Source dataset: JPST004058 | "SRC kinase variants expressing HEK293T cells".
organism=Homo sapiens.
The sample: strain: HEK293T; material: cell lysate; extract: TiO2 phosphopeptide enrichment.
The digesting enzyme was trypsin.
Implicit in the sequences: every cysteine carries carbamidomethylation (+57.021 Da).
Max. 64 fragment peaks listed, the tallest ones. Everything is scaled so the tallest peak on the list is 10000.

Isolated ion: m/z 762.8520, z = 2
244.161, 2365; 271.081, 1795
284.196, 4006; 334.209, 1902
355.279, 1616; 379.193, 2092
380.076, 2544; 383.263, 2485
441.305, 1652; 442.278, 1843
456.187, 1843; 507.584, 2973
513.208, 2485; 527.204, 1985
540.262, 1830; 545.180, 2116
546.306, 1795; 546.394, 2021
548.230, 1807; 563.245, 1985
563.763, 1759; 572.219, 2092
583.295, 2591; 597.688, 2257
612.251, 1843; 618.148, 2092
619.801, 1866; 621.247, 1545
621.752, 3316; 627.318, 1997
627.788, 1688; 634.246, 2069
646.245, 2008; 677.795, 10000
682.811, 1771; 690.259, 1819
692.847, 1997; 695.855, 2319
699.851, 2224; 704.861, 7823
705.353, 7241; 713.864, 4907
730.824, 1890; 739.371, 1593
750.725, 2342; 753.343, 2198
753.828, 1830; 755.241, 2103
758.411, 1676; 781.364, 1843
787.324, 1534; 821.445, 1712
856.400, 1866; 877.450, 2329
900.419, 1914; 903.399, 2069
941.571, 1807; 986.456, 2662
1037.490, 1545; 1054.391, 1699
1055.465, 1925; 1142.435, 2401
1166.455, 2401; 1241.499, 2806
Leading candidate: GLIVY[+79.9663]CVTS[+79.9663]PKK (very likely, 85%); GLIVY[+79.9663]CVT[+79.9663]SPKK (long shot, 5%); GLIVYCVT[+79.9663]S[+79.9663]PKK (long shot, 5%)
Mods: phosphorylation on Y5 and phosphorylation on S9; Molecular formula: C62H107N15O23P2S; Precursor mass error: +2.2 ppm; Intensity explained: 23%; Bond coverage: 4 of 11; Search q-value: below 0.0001; Species: Homo sapiens; Residues the ladder does not order: G1-L2, Y5-C6, V7-K12
Assigned peaks (best match): 739.371 [y6], 1142.435 [y8], 1241.499 [y9], 621.247 [y9²⁺], 677.795 [y10²⁺], 284.196 [b3], 383.263 [b4], 612.251 [y9-H2O²⁺], 1055.465 [b9-H3PO4], 713.864 [precursor-H3PO4²⁺], 456.187 [internal IVY[+79.9663]]